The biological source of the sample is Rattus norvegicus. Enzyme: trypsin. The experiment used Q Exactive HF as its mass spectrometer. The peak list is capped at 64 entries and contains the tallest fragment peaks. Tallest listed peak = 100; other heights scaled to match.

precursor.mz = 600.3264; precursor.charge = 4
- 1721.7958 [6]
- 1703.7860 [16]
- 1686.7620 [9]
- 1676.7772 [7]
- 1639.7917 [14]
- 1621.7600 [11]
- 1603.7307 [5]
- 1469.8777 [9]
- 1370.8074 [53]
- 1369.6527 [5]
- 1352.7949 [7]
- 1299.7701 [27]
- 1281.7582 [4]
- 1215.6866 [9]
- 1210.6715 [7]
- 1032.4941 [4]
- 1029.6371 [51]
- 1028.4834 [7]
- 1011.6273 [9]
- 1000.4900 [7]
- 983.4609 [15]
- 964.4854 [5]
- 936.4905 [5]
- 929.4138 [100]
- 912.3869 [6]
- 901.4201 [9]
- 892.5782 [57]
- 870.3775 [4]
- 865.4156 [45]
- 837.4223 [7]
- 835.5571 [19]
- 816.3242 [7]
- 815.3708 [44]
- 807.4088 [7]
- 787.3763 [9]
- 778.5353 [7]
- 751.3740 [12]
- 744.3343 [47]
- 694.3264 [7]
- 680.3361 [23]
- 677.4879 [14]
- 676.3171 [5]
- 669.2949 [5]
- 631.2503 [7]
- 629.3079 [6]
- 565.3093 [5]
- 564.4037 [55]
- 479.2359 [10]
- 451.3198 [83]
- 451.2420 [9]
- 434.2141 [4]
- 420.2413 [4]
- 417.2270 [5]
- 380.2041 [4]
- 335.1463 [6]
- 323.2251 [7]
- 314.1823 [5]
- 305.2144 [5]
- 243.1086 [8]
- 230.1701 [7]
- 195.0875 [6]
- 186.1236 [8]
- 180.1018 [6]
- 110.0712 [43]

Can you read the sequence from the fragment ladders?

Converting the precursor at m/z 600.3264 (4+) to neutral mass gives 2397.276 Da.

Stepping through the y ions from the C-terminus, beginning from water plus a proton (19.018):
y1 451.3198: +432.3020 = K(+304.21)
y2 564.4037: +113.0839 = L/I
y3 677.4879: +113.0842 = L/I
y4 778.5353: +101.0474 = T
y5 835.5571: +57.0218 = G
y6 892.5782: +57.0211 = G
y7 1029.6371: +137.0589 = H
y 1299.7701: +270.1330 = a gap, perhaps N + R
y 1370.8074: +71.0373 = A
y 1469.8777: +99.0703 = V
Step from the last y ion to MH+: 928.41 = residues not identified by this step

Series: b; read from: N-terminus; start: a proton (1.007):
b 417.2270: +416.2197 = residues not identified by this step
b 629.3079: +212.0809 = a gap, perhaps D + P
b 744.3343: +115.0264 = D
b 815.3708: +71.0365 = A
b 929.4138: +114.0430 = N
b 1028.4834: +99.0696 = V
b 1369.6527: +341.1693 = residues not identified by this step
b 1721.7958: +352.1431 = residues not identified by this step
Last b -> MH+ - H2O (whole peptide): 658.48 = residues not identified by this step

That gives [416.2197 Da][212.0809 Da]DANVA[270.1330 Da]HGGTLLK(+304.21); these steps do not settle the rest. L stands for leucine or isoleucine, which have the same mass.

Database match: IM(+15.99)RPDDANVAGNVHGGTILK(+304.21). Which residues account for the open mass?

Gap 416.2197 -> IM(+15.99)R (416.221)
Gap 212.0809 -> PD (212.080)
Gap 270.1330 -> GNV (270.133)
Calculated mass 2397.276 Da; observed 2397.276 Da.

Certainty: 98%
Ion assignments: [(110.0712, "H immonium"), (195.0875, "int HG"), (243.1086, "int AGN"), (305.2144, "tag ion"), (417.2270, "b3"), (451.3198, "y1"), (564.4037, "y2"), (565.3093, "b5-64"), (629.3079, "b5"), (677.4879, "y3"), (680.3361, "b6-64"), (744.3343, "b6"), (751.3740, "b7-64"), (778.5353, "y4"), (787.3763, "a7"), (815.3708, "b7"), (835.5571, "y5"), (865.4156, "b8-64"), (892.5782, "y6"), (901.4201, "a8"), (912.3869, "b8-17"), (929.4138, "b8"), (964.4854, "b9-64"), (1000.4900, "a9"), (1011.6273, "y7-18"), (1028.4834, "b9"), (1029.6371, "y7"), (1281.7582, "y10-18"), (1299.7701, "y10"), (1352.7949, "y11-18"), (1369.6527, "b13"), (1370.8074, "y11"), (1469.8777, "y12"), (1603.7307, "b16-17"), (1703.7860, "b17-18"), (1721.7958, "b17")]